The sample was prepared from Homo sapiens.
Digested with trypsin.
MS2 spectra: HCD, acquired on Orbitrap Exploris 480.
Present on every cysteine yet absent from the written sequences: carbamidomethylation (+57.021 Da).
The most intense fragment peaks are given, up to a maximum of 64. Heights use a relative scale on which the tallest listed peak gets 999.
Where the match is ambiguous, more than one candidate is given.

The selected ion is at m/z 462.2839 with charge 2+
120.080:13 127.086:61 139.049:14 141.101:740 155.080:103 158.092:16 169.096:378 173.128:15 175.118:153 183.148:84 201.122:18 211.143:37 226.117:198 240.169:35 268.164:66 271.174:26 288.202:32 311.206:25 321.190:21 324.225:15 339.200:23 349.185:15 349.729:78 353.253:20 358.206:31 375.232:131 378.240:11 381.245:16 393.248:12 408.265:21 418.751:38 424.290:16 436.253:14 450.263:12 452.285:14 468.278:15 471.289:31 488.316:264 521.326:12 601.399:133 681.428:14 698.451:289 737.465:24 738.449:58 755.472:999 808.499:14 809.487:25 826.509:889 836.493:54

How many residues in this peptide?
Peptide length = 9 residues.

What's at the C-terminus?
Arginine, written R.

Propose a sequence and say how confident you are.
PAGPILSIR, confident

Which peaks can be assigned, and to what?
{"127.086": "int GP-CO", "141.101": "a2", "155.080": "int GP", "158.092": "y1-NH3", "169.096": "b2", "173.128": "int LS-CO", "175.118": "y1", "183.148": "int PI-CO", "201.122": "int LS", "211.143": "int PI", "226.117": "b3", "268.164": "int GPI", "271.174": "y2-NH3", "288.202": "y2", "324.225": "int PIL", "339.200": "int AGPI", "349.729": "y6++", "358.206": "y3-NH3", "375.232": "y3", "378.240": "y7++", "381.245": "int GPIL", "436.253": "b5", "471.289": "y4-NH3", "488.316": "y4", "601.399": "y5", "681.428": "y6-NH3", "698.451": "y6", "737.465": "y7-H2O", "738.449": "y7-NH3", "755.472": "y7", "808.499": "y8-H2O", "809.487": "y8-NH3", "826.509": "y8"}

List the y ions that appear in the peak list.
y1, y2, y3, y4, y5, y6, y7 and y8.